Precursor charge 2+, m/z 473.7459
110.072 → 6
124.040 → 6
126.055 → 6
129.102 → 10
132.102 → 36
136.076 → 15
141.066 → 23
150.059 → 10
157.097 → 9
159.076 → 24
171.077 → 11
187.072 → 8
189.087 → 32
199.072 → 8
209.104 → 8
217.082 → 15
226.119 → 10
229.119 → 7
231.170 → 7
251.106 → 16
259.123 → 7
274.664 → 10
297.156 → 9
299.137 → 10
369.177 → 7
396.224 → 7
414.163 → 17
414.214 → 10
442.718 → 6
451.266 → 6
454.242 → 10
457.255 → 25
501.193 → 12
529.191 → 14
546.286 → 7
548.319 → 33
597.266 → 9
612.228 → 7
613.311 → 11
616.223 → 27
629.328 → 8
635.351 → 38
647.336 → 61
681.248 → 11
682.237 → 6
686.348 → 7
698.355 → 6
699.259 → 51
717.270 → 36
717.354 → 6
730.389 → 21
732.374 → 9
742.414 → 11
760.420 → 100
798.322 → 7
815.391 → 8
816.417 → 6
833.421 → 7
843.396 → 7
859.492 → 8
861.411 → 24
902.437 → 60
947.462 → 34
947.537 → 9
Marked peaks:
| m/z | ion |
|---|---|
| 132.10 | y1 +L |
| 546.29 | y4 +REE |
| 647.34 | y5 +T |
| 760.42 | y6 +L |
| 187.07 | b2 +GE |
| 686.35 | b6 |
| 815.39 | b7 +E |
| 629.33 | y5-H2O |
| 742.41 | y6-H2O |
| 159.08 | a2 |
Call: GELTREEL (99%)
Modifications: none
Elemental formula: C39H67N11O16
Monoisotopic mass: 945.4767 Da
Matched intensity: 26%
Bond coverage: 5 of 7
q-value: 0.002
Source protein: DNA replication licensing factor MCM7 (MCM7, P33993)
Protein's organism: Homo sapiens
Order not fixed by the main ion series: G1-E2, R5-E6
Probable co-eluting peptide: SPNSDDTVL [z=2] - y2 231.17, b3 299.14, b5 501.19, b6 616.22, b7 717.27

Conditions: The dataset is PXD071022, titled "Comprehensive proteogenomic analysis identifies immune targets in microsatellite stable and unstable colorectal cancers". Taxon: Homo sapiens. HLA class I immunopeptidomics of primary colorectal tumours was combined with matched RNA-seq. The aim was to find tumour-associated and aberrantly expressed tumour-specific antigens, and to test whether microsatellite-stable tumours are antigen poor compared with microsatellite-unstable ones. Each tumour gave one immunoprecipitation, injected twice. Conditions of this sample: material: primary tumor tissue (large intestine); clinical group: colorectal adenocarcinoma; extract: HLA class I peptides (W6/32 immunoprecipitation). No protease digestion was performed before the peptides were measured. Spectra were acquired on Orbitrap Ascend.